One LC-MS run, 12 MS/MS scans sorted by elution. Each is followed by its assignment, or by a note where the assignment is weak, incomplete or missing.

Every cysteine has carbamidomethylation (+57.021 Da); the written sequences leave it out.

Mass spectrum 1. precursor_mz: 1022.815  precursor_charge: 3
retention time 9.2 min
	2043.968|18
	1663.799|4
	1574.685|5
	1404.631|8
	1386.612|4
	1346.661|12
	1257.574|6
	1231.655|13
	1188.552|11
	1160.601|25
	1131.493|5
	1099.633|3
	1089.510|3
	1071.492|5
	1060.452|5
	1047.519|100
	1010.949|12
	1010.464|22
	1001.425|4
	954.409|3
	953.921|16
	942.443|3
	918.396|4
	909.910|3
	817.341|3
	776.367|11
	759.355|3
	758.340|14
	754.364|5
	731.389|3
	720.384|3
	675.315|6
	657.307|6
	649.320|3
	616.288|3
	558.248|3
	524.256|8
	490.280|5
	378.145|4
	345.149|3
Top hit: LPS(ph)PSLTPSEVSESTQDALPTETETLEK
Chance of being right: 85%
Runners-up: another sequence or form - 15%
Chemical formula: C127H209N30O55P | Cleavages seen: 12 of 27
Peak identities:
mz,ion
1047.519,y9
1160.601,y10
758.340,b7-H2O
1231.655,y11
1346.661,y12
1188.552,b11
776.367,b7
524.256,y9++
1404.631,b13
1257.574,b12-H2O
675.315,b6
657.307,b6-H2O
1574.685,b15-H2O
1071.492,b10-H2O
490.280,y4
1386.612,b13-H2O
378.145,b3
942.443,b9-H2O
558.248,internal-PTETE
720.384,y6
759.355,b7-H2O iso1
1089.510,b10

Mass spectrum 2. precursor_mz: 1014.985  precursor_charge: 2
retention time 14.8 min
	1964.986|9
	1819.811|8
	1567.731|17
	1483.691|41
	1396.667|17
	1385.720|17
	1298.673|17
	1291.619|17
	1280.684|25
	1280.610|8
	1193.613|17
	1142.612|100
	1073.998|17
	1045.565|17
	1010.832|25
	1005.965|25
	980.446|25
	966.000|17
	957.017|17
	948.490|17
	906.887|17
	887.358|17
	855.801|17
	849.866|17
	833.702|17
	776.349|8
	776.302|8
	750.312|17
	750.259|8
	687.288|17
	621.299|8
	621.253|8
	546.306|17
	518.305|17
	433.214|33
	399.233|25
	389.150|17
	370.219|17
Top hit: FDGLLSSS(ph)PPNSSVVSSLR
Chance of being right: 85%
Runners-up: FDGLLSS(ph)SPPNSSVVSSLR - 5%
The doubt is over which residue is modified.
Chemical formula: C84H138N23O33P | Cleavages seen: 7 of 18
Peak identities for the first candidate:
mz,ion
1142.612,y11
1483.691,y14
433.214,b4
1005.965,p-H2O++
399.233,internal-DGLL
518.305,a5
546.306,b5
887.358,b8
948.490,y9
966.000,p-H3PO4++
1045.565,y10
1291.619,y12-H2O
1298.673,y13-H3PO4
1385.720,y14-H3PO4
1396.667,y13
1567.731,b15

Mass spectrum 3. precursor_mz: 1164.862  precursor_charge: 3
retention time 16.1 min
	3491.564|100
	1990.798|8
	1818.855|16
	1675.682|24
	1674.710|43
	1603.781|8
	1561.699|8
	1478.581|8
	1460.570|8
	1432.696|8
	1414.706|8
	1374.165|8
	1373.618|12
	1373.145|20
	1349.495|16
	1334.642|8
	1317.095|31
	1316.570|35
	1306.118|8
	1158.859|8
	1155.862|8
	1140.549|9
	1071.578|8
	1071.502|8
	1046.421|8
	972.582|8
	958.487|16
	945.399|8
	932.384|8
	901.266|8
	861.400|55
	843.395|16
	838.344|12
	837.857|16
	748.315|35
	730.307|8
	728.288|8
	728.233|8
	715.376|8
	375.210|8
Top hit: AM(ox)AEETVLPSLSSVATSQPVESSENGFTSES(ph)PK
Chance of being right: 65%
Runners-up: AM(ox)AEETVLPSLSSVATSQPVESSENGFTS(ph)ESPK - 15%; AM(ox)AEETVLPSLSSVATSQPVESSENGFT(ph)SESPK - 10%
The doubt is over which residue is modified.
Peak identities for the first candidate:
mz,ion
861.400,b8
1674.710,y15
748.315,b7
1316.570,y25++
1373.145,y26++
837.857,y15++
843.395,b8-H2O
958.487,b9
1349.495,y12
1818.855,b18
1140.549,b11-H2O
728.288,y6
730.307,b7-H2O
932.384,y8
945.399,y17++
1046.421,y9
1158.859,p-H2O+++
1460.570,y13-H2O
1478.581,y13
1603.781,b16
1990.798,y18

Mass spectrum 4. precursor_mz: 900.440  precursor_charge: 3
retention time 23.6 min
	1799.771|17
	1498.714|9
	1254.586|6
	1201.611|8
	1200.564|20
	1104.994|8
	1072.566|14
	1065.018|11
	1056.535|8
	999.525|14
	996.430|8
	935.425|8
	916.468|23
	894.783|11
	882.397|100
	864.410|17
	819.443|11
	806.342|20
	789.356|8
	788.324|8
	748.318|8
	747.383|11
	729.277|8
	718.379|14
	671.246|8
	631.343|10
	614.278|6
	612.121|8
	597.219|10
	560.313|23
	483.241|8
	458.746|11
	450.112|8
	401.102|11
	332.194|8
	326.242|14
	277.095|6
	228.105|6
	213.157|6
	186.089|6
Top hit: LVLFGGATALEGNSGGTGT(ph)PTSAGSAGIR
Chance of being right: 85%
Runners-up: another sequence or form - 15%
Chemical formula: C111H184N33O43P | Cleavages seen: 9 of 28
Peak identities:
mz,ion
916.468,y10
560.313,y6
1072.566,b11
718.379,y8
326.242,b3
999.525,y11-H3PO4
894.783,p-NH3+++
458.746,y10++
819.443,y9
1065.018,y25-H3PO4++
631.343,y7
935.425,y20++
1056.535,y12-H3PO4
1104.994,y25-H2O++
186.089,internal-GGA
213.157,b2

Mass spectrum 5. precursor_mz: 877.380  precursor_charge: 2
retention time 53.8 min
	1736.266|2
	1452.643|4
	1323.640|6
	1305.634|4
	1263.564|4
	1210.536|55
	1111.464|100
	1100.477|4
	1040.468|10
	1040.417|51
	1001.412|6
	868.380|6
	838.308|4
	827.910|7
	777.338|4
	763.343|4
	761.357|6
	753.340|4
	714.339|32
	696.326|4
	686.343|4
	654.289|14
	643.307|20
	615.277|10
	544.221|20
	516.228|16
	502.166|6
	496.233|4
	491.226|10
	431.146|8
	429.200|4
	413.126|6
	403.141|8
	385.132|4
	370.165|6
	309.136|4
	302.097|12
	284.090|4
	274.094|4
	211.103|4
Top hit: AGDKDGVAY(ph)TLVT(ph)QR
Chance of being right: 30%
Runners-up: AGDKDGVAYT(ph)LVT(ph)QR - 30%; AGDKDGVAY(ph)T(ph)LVTQR - 25%; another sequence or form - 15%
The doubt is over which residue is modified.
Peak identities for the first candidate:
mz,ion
1111.464,y8
1210.536,y9
1040.417,y7
714.339,b8
544.221,b6
643.307,b7
868.380,p-H2O++
686.343,a8
696.326,y5

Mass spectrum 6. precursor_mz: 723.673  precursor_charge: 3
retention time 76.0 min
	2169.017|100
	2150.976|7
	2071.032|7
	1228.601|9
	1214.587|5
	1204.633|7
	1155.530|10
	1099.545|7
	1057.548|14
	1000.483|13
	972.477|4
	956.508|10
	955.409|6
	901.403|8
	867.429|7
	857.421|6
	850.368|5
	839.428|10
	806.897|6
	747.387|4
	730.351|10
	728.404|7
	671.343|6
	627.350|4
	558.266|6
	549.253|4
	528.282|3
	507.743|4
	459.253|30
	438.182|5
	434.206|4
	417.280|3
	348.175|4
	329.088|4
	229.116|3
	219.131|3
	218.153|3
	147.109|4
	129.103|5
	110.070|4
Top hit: KSDVWNHFTVETVS(ph)PGSAK
Chance of being right: 98%
Chemical formula: C93H142N25O33P | Cleavages seen: 8 of 18
Peak identities:
mz,ion
2169.017,p
459.253,y5
1057.548,y11-H3PO4
1155.530,y11
956.508,y10-H3PO4
730.351,b6
1204.633,y12-H3PO4
867.429,b7
728.404,y8-H3PO4
857.421,y9-H3PO4
671.343,y13-H3PO4++
558.266,b9++
806.897,b14-H3PO4++
955.409,y9
438.182,internal-WNH
1214.587,b10
129.103,y1-H2O
850.368,b7-NH3
549.253,b9-H2O++
434.206,b7++
507.743,b8++
627.350,y7-H3PO4
110.070,immonium H
147.109,y1
528.282,y6-H3PO4
218.153,y2
229.116,internal-VE

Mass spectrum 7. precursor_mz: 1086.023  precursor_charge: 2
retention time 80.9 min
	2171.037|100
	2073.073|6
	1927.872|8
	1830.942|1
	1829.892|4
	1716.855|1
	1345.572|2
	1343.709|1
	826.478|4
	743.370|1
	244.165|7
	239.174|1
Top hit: GRLELSAVPSSYS(ph)SGQLDPK
Chance of being right: 15%
Runners-up: GRLELSAVPSSYSS(ph)GQLDPK - 15%; GRLELSAVPSS(ph)YSSGQLDPK - 15%; GRLELSAVPS(ph)SYSSGQLDPK - 5%; another sequence or form - 50%
The doubt is over which residue is modified.
Peak identities for the first candidate:
mz,ion
2171.037,p
1927.872,b18
244.165,y2
826.478,b8
1829.892,b18-H3PO4
1345.572,y12

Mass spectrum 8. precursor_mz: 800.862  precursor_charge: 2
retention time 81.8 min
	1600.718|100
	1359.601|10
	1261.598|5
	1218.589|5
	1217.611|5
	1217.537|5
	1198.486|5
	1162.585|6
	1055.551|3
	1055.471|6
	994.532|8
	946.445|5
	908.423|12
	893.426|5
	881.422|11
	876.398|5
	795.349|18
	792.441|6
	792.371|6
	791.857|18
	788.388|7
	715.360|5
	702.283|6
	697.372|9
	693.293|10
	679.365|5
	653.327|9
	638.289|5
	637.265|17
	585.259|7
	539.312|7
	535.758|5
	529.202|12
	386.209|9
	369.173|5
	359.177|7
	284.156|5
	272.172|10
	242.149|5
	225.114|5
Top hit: QLSGCFLSAPTS(ph)PR
Chance of being right: 90%
Runners-up: QLSGCFLSAPT(ph)SPR - 10%
The doubt is over which residue is modified.
Chemical formula: C65H106N19O24PS | Cleavages seen: 9 of 13
Peak identities for the first candidate:
mz,ion
1600.718,p
791.857,p-H2O++
795.349,y7
637.265,y5
529.202,b5-NH3
908.423,y8
693.293,b6
272.172,y2
1359.601,y12
386.209,b4
697.372,y7-H3PO4
539.312,y5-H3PO4
788.388,b7-H2O
792.371,p-NH3++
1055.471,y9
1162.585,b11
369.173,b4-NH3
876.398,b8-NH3
946.445,b9-H2O
242.149,b2
893.426,b8
1198.486,y10-NH3
1261.598,y12-H3PO4

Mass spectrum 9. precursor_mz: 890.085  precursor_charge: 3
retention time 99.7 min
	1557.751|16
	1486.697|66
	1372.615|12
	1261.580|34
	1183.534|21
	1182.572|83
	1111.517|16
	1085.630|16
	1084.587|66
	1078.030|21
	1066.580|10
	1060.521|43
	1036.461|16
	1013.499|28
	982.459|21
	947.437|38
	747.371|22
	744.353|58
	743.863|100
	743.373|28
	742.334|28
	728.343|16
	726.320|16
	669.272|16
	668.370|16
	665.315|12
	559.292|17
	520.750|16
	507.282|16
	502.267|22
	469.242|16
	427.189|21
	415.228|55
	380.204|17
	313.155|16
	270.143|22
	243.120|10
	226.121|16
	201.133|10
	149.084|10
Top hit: SLS(ph)FKPATQAAPQSNLSDWGSPNGK
Chance of being right: 65%
Runners-up: S(ph)LSFKPATQAAPQSNLSDWGSPNGK - 20%; another sequence or form - 15%
The doubt is over which residue is modified.
Peak identities for the first candidate:
mz,ion
743.863,y14++
1182.572,b11
1084.587,b11-H3PO4
1486.697,y14
744.353,y14++ iso1
415.228,y4
1060.521,y10
947.437,y9
1261.580,y12
1013.499,y20++
270.143,b3-H3PO4
502.267,y5
559.292,y6
226.121,internal-PQ
313.155,internal-PQS
469.242,internal-PATQA
507.282,b10-H3PO4++
520.750,b9++
728.343,y7-NH3
1111.517,b10
1557.751,y15
1372.615,y13-NH3
243.120,y5-NH3++

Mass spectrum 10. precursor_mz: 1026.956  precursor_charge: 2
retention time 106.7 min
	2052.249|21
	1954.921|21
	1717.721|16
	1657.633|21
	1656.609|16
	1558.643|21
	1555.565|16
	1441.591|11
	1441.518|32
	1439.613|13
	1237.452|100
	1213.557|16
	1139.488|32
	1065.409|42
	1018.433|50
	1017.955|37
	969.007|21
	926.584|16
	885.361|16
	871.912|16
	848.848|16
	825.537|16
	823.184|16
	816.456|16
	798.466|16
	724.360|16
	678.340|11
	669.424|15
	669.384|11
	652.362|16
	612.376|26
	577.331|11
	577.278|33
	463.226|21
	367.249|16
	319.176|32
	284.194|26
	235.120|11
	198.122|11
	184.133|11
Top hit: VLALTNGFGDSSS(ph)FNGSSGR
Chance of being right: 50%
Runners-up: VLALTNGFGDSS(ph)SFNGSSGR - 25%; VLALTNGFGDS(ph)SSFNGSSGR - 25%
The doubt is over which residue is modified.
Peak identities for the first candidate:
mz,ion
1237.452,y12
1018.433,p-NH3++
1065.409,y10
1017.955,p-H2O++
577.278,y6
319.176,y3
1139.488,y12-H3PO4
1441.518,y14
612.376,b6
284.194,b3
1657.633,y16 iso1
463.226,y5
1558.643,y16-H3PO4
798.466,b8-H2O
1656.609,y16
652.362,b7-NH3
724.360,y7
816.456,b8
871.912,y18-H3PO4++
885.361,y17++
1555.565,y15
1717.721,b17-NH3
669.384,b7

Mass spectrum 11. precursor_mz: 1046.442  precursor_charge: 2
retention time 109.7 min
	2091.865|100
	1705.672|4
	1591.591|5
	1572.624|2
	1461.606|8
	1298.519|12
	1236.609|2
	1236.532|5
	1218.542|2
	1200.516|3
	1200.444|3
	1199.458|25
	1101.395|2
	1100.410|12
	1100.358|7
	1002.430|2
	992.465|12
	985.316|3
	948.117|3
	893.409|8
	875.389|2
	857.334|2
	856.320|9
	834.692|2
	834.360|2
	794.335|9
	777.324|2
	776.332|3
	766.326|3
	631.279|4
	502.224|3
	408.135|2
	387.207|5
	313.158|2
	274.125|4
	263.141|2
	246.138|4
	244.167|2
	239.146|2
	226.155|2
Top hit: CLLDEYVVDEPSCST(ph)PK
Chance of being right: 60%
Runners-up: CLLDEYVVDEPS(ph)CSTPK - 20%; CLLDEYVVDEPSCS(ph)TPK - 20%
The doubt is over which residue is modified.
Peak identities for the first candidate:
mz,ion
2091.865,p
1199.458,y10
1100.410,y9
992.465,b8
1298.519,y11
856.320,y7
794.335,b6
893.409,b7
1461.606,y12
1236.532,b10
387.207,b3
631.279,b5
274.125,b2
1705.672,y14
1200.516,y11-H3PO4
1200.444,y10 iso1
502.224,b4
776.332,b6-H2O
408.135,internal-DEY
777.324,b6-H2O iso1
857.334,y7 iso1
875.389,b7-H2O
1002.430,y9-H3PO4
1101.395,y9 iso1
1218.542,b10-H2O
1572.624,y13-H2O
226.155,y2-H2O
244.167,y2
263.141,internal-YV

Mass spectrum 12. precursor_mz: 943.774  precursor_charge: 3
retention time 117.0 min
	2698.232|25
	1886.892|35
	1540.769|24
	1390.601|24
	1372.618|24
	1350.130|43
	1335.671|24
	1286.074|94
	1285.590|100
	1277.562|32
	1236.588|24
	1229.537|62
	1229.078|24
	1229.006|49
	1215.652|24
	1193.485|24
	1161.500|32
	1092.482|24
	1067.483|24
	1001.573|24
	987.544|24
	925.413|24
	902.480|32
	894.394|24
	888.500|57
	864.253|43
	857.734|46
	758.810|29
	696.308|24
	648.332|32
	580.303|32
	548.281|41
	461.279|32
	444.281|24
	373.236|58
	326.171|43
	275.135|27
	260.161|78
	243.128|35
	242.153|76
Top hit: LVSPNS(ph)PGSNQQTGSSSSQHPDLALQL
Chance of being right: 55%
Runners-up: LVS(ph)PNSPGSNQQTGSSSSQHPDLALQL - 25%; LVSPNSPGS(ph)NQQTGSSSSQHPDLALQL - 5%; another sequence or form - 15%
The doubt is over which residue is modified.
Peak identities for the first candidate:
mz,ion
1285.590,b25++
1286.074,b25++ iso1
260.161,y2
242.153,y2-H2O
373.236,y3
888.500,y8-H2O
1229.006,b24++
326.171,internal-PDL
1350.130,y26-NH3++
243.128,y2-NH3
580.303,b6-H3PO4
648.332,y12++
1161.500,b11
2698.232,b26
1067.483,y21-H2O++
444.281,y4
1193.485,b23++
1236.588,b25-H3PO4++
1372.618,b13-H2O
1390.601,b13
1540.769,y15

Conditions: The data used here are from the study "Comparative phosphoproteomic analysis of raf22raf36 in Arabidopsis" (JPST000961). The sample originates from Arabidopsis thaliana. Phosphopeptide-enriched protein digests from Arabidopsis plants analysed by LC-MS/MS on a TripleTOF 5600. Cleaved with trypsin. The instrument used was TripleTOF 5600.